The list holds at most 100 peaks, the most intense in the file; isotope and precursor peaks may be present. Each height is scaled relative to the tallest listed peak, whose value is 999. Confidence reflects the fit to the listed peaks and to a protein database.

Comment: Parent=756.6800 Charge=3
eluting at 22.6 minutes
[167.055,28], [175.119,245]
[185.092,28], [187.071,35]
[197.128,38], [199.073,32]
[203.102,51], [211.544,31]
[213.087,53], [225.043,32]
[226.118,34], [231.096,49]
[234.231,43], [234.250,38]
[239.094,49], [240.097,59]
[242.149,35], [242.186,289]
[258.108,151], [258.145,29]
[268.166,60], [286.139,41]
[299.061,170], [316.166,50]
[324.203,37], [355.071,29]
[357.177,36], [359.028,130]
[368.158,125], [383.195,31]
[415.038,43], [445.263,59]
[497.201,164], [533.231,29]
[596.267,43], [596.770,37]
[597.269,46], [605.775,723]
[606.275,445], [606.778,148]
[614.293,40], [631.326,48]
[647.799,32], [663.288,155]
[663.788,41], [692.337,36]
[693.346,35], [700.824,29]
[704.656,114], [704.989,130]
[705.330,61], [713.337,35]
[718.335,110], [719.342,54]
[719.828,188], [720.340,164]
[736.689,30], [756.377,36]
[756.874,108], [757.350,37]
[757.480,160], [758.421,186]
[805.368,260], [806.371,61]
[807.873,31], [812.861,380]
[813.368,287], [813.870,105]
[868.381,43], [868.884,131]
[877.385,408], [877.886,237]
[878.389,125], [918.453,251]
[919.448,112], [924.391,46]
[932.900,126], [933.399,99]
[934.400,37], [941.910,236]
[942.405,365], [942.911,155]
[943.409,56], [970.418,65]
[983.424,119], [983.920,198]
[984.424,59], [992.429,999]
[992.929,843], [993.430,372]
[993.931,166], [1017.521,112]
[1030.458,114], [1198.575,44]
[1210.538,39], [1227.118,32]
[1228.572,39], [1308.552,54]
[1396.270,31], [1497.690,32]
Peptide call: (+43.01)-LKTEEGEIDYSAEEGENRR [probable]
Chemical formula: C92H146N28O39; Precursor error: -5.3 ppm; Matched intensity: 66%; From protein: Heterogeneous nuclear ribonucleoprotein L-like (HNRNPLL, Q8WVV9); Protein positions: 25-43; Species: Homo sapiens; Observed mass: 2267.018 Da; Order taken from the database: G6-E7, Y10-E14, G15-E16, N17-R18
Interpreted peaks: 175.12 is y1 | 187.07 is internal EG | 203.10 is internal TE-CO | 213.09 is internal TE-H2O | 231.10 is internal TE | 258.15 is b4++ | 268.17 is b2-NH3 | 316.17 is y5++ | 445.26 is y3 | 597.27 is y10-NH3++ | 605.78 is y10++ | 606.28 is y10++ 13C | 606.78 is y10++ 13C2 | 614.29 is y5-NH3 | 631.33 is y5 | 663.29 is y11++ | 663.79 is y11++ 13C | 704.66 is y18+++ | 704.99 is y18+++ 13C | 719.83 is y12++ | 812.86 is y14++ | 813.37 is y14++ 13C | 813.87 is y14++ 13C2 | 868.38 is y15-H2O++ | 877.39 is y15++ | 877.89 is y15++ 13C | 878.39 is y15++ 13C2 | 932.90 is y16-H2O++ | 933.40 is y16-H2O++ 13C | 941.91 is y16++ | 942.41 is y16++ 13C | 942.91 is y16++ 13C2 | 943.41 is y16++ 13C3 | 983.42 is y17-H2O++ | 983.92 is y17-NH3++ | 984.42 is y17-NH3++ 13C | 992.43 is y17++ | 992.93 is y17++ 13C | 993.43 is y17++ 13C2 | 993.93 is y17++ 13C3 | 1030.46 is y9-NH3 | 1210.54 is y10 | 1308.55 is y11-NH3

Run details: Biological source: Homo sapiens. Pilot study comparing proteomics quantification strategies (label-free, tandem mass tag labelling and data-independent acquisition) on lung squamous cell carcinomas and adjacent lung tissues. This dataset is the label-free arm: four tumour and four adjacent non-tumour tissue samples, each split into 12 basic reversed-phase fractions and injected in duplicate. Experimental condition: material: lung tissue; clinical group: lung squamous cell carcinoma tumor; method: label-free LC-MS/MS, Q Exactive, basic reversed-phase fractionation; fraction: bRPLC fraction 08. Cleavage enzyme: trypsin. Fragmentation: HCD.